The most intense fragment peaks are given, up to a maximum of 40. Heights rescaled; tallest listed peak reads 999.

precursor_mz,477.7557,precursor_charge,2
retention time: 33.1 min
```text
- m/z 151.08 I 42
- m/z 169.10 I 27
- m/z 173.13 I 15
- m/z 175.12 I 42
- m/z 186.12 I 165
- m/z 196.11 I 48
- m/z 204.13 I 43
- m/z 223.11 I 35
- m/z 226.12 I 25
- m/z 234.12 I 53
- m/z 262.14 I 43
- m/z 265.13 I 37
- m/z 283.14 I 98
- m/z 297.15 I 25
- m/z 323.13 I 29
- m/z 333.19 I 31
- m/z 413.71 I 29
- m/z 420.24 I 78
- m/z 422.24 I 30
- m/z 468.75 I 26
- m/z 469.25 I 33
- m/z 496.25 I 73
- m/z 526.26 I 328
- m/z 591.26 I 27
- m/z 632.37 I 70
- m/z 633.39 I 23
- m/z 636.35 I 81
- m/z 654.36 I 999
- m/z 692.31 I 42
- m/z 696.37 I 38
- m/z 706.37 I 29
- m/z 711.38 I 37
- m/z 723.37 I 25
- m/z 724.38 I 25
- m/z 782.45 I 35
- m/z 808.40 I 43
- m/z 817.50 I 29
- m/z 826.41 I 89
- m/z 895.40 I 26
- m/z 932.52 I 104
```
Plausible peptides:
1. DGKPLFAGK + a sodium ion in place of a proton (+21.982 Da) (site open) - 40%
2. anything else - 60%
Measured neutral mass: 953.497 Da
Labelled peaks:
y2-H2O: 186.12
y2: 204.13
b3: 323.13
y4: 422.24
parent-H2O++: 468.75
parent-NH3++: 469.25
y6: 632.37
b8: 808.40
y8: 817.50

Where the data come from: Sample species: Nitrospira marina Nb-295. The protein sample was treated with trypsin for digestion. MS used: Q Exactive.